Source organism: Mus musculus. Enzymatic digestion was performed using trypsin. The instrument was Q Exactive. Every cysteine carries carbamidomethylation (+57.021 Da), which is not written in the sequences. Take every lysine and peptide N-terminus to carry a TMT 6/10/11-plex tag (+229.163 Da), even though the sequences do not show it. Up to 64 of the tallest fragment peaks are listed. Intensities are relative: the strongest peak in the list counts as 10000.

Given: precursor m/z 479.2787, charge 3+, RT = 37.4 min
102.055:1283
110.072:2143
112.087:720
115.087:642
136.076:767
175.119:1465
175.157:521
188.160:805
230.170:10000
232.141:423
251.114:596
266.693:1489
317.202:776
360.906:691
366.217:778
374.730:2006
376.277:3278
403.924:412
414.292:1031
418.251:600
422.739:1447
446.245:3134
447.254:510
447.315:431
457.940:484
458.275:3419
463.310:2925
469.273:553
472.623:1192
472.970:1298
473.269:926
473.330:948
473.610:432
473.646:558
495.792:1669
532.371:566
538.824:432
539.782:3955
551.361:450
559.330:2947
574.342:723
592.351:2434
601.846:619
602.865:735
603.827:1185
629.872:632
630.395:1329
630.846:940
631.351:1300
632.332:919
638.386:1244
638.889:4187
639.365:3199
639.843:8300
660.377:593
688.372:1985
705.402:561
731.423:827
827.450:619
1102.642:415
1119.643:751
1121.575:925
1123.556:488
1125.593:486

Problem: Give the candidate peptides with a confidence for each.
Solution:
- SELERESK [confident]

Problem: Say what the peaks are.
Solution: 102.055 = imm. E | 112.087 = imm. R-NH3 | 230.170 = tag ion | 317.202 = b1 | 366.217 = y4-NH3^2 | 374.730 = y4^2 | 376.277 = y1 | 418.251 = a2 | 422.739 = b5^2 | 446.245 = b2 | 463.310 = y2 | 473.269 = precursor-H2O^3 | 495.792 = y6^2 | 559.330 = b3 | 574.342 = y3-H2O | 592.351 = y3 | 660.377 = a4 | 688.372 = b4 | 731.423 = y4-NH3 | 827.450 = b5-NH3

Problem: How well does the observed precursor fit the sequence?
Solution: The calculated value is m/z 479.2767, and the resulting error is +4.1 ppm.

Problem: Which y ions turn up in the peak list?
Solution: y1, y2, y3, y4 and y6.

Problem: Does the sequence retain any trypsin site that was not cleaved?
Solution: The chain stayed uncut after R5, which makes 1.

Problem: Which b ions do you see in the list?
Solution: b1, b2, b3, b4 and b5.